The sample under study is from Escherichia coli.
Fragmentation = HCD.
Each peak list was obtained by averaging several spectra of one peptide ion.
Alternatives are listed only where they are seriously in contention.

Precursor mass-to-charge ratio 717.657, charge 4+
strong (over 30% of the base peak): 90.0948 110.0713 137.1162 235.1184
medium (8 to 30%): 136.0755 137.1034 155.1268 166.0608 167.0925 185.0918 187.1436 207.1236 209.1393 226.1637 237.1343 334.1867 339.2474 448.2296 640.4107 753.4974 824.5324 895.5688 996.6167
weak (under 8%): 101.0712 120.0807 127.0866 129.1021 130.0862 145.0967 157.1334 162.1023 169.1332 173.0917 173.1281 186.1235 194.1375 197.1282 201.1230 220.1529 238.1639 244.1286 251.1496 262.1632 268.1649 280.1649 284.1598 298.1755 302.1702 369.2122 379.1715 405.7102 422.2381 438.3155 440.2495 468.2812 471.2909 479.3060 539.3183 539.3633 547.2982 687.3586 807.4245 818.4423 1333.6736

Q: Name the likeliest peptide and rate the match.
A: PHVNVGTIGHVDHGK[Label:13C(6)15N(2)]TTLTAAITTVLAK[Label:13C(6)15N(2)]
Posterior probability: 99%
Other candidates: none in contention

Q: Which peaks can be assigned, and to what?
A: 137.1162 -> y1-18, 235.1184 -> b2, 110.0713 -> Imm-H, 226.1637 -> y2, 155.1268 -> y1, 339.2474 -> y3, 640.4107 -> y6, 334.1867 -> b3, 824.5324 -> y8, 209.1393 -> y2-17, 207.1236 -> a2, 996.6167 -> y10, 895.5688 -> y9, 448.2296 -> b4, 753.4974 -> y7, 237.1343 -> internal HV, 547.2982 -> b5, 284.1598 -> internal TTV-18, 201.1230 -> internal TV, 539.3633 -> y5, 238.1639 -> internal K[Label:13C(6)15N(2)]T, 438.3155 -> y4, 244.1286 -> internal TAA, 302.1702 -> internal TTV, 173.0917 -> internal TA, 220.1529 -> internal K[Label:13C(6)15N(2)]T-18, 145.0967 -> internal TA-28, 194.1375 -> internal GK[Label:13C(6)15N(2)], 687.3586 -> b7-18, 173.1281 -> internal TV-28

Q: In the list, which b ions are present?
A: b2, b3, b4 and b5.

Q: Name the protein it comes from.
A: Elongation factor Tu 2 (tufB, P0CE48), residues 11 to 38 (other genes whose proteins hold it: 1).

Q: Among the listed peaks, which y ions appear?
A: y1, y2, y3, y4, y5, y6, y7, y8, y9 and y10.